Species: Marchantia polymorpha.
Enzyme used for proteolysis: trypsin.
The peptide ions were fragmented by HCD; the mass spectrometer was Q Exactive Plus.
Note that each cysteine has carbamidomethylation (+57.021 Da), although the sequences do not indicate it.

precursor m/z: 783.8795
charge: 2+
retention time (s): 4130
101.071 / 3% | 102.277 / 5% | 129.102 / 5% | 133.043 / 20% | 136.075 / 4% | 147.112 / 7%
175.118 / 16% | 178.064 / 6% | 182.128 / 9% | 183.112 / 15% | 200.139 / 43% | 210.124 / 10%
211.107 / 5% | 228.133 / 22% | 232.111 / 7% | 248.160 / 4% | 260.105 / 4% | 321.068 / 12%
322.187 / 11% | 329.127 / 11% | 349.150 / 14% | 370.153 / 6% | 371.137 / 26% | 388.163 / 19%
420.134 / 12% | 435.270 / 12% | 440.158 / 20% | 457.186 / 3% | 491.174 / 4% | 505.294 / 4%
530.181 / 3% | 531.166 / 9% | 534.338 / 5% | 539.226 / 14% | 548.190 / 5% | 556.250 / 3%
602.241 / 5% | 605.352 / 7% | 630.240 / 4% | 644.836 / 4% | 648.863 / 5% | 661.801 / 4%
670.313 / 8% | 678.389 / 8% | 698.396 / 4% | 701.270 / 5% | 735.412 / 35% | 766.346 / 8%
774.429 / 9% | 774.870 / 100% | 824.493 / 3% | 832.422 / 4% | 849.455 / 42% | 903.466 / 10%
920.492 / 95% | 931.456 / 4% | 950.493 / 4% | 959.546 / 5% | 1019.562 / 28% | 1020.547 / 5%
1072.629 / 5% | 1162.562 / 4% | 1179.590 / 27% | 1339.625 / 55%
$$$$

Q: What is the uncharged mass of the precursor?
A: The calculation (m/z − 1.00728) × 2 returns 1565.744 Da.

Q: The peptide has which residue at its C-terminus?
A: That is arginine (R).

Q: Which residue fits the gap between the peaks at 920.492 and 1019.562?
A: Observed difference: 99.070. Matching residue: valine (V). Residue mass: 99.068.

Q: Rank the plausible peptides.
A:
  QVCCVANGGSVLFR, probability 0.99

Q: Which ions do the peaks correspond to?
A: 101.071 a1+ | 133.043 immonium C(cam) | 175.118 y1+ | 200.139 a2+ | 210.124 b2-H2O+ | 211.107 b2-NH3+ | 228.133 b2+ | 232.111 internal VC-CO | 260.105 internal VC | 321.068 internal CC | 322.187 y2+ | 370.153 b3-H2O+ | 371.137 b3-NH3+ | 388.163 b3+ | 420.134 internal VCC | 435.270 y3+ | 491.174 internal CCVA | 530.181 b4-H2O+ | 531.166 b4-NH3+ | 534.338 y4+ | 548.190 b4+ | 630.240 b5-NH3+ | 661.801 y12-NH3++ | 670.313 y12++ | 678.389 y6+ | 701.270 b6-NH3+ | 735.412 y7+ | 774.870 precursor-H2O++ | 832.422 y8-NH3+ | 849.455 y8+ | 903.466 y9-NH3+ | 920.492 y9+ | 1019.562 y10+ | 1162.562 y11-NH3+ | 1179.590 y11+ | 1339.625 y12+